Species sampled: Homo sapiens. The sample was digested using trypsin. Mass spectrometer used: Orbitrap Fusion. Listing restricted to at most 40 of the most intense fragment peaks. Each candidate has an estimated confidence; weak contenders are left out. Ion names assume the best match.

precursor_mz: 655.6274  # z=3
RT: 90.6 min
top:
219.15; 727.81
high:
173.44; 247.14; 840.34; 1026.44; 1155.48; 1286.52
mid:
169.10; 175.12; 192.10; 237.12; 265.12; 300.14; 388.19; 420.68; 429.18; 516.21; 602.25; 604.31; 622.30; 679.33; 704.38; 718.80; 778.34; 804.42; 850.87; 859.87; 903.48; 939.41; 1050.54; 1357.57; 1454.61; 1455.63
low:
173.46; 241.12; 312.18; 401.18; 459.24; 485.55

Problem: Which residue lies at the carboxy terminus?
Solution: R = arginine.

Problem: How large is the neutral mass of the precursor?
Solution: The neutral mass is 1963.860 Da, from (m/z − 1.00728) × 3.

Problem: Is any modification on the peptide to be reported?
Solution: Yes, list carboxymethylation on C11.

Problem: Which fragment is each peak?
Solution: 727.81: y12^2 | 219.15: a2 | 840.34: y6 | 1026.44: b9 | 247.14: b2 | 1155.48: y9 | 1454.61: y12 | 679.33: y5 | 429.18: int(PAME) | 1357.57: y11 | 778.34: y13^2 | 718.80: y12-18^2 | 175.12: y1 | 237.12: int(YT-28) | 859.87: y14^2 | 265.12: int(YT) | 169.10: int(PA) | 300.14: int(PAM) | 622.30: y4 | 850.87: y14-18^2 | 516.21: int(PAMES) | 420.68: y6^2 | 312.18: y2 | 401.18: int(TPAM) | 459.24: y3

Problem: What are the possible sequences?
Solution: FVYTPAMESVC[+58.0055]GYFHR - secure

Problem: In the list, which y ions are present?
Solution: y1, y2, y3, y4, y5, y6, y9, y11, y12, y13 and y14.